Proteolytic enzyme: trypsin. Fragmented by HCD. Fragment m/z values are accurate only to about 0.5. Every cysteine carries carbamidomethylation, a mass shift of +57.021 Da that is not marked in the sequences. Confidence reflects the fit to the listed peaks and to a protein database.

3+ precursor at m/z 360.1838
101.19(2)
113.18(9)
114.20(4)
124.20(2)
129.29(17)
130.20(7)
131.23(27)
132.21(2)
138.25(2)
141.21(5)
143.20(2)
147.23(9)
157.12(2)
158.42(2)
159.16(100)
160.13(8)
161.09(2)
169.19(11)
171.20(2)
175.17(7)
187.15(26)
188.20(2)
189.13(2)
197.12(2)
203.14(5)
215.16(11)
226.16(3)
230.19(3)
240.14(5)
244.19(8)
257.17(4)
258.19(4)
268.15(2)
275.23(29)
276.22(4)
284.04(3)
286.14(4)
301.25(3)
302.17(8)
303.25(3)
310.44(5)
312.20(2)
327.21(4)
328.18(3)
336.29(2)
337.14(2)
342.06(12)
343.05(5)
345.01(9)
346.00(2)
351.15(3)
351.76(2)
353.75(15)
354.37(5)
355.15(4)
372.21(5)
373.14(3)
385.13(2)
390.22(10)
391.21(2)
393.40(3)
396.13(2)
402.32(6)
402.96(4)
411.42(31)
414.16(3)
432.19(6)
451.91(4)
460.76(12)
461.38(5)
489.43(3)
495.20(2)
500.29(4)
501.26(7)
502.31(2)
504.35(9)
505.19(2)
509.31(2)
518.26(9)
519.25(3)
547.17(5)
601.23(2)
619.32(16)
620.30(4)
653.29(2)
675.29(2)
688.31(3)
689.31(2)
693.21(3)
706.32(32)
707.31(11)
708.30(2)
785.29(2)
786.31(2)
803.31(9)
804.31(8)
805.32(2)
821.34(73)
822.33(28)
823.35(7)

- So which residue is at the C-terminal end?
  That is lysine (K).

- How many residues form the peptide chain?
  Length: 10 residues.

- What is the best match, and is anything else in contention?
  ASVDSTQDKK
Certainty: 99%

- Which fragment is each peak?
  147.23 = y1, 275.23 = y2, 390.22 = y3, 518.26 = y4, 619.32 = y5, 706.32 = y6, 353.75 = y6++, 821.34 = y7, 411.42 = y7++, 460.76 = y8++, 504.35 = y9++, 159.16 = b2, 257.17 = y2-H2O, 372.21 = y3-H2O, 500.29 = y4-H2O, 501.26 = y4-NH3, 240.14 = b3-H2O, 391.21 = y3 iso1, 502.31 = y4-NH3 iso1, 519.25 = y4 iso1, 620.30 = y5 iso1, 707.31 = y6 iso1, 822.33 = y7 iso1

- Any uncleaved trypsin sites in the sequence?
  The chain stayed uncut after K9, which makes 1.

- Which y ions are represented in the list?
  y1, y2, y3, y4, y5, y6, y7, y8 and y9.